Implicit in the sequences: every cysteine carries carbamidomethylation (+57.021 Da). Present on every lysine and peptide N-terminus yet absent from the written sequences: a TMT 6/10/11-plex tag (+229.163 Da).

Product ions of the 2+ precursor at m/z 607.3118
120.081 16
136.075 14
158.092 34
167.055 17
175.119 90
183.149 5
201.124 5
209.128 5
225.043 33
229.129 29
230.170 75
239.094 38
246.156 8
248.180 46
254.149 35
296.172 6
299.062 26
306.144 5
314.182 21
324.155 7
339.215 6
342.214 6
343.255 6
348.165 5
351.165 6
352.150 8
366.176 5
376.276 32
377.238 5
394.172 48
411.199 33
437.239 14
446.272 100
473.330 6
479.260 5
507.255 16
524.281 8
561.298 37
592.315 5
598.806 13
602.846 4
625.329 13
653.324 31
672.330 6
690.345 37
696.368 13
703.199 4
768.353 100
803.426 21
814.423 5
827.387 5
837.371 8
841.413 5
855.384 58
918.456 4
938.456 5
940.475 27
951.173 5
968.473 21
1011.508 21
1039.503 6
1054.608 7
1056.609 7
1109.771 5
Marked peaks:
136.075	Y immonium
158.092	y1-NH3
175.119	y1
201.124	int(TV)
229.129	y2-NH3
230.170	cleaved tag
246.156	y2
446.272	y4
524.281	b2
561.298	y5
598.806	prec-NH3 2+
625.329	a3
653.324	b3
672.330	y6-H2O
690.345	y6
768.353	b4
940.475	a6
968.473	b6
1011.508	a7
1039.503	b7
Suggested sequence: MYEDTVAR
P(correct): 80%
Other candidates: -
Observed mass: 1212.609 Da

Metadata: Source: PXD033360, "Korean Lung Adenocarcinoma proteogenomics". Organism: Homo sapiens. Experimental condition: material: lung tissue; clinical group: never-smoker lung adenocarcinoma without EGFR or ALK alteration; extract: tryptic peptides, high-pH reversed-phase fraction, global proteome; fraction: 5. Protease used: trypsin. Instrument used: Q Exactive. Fragmentation used: HCD.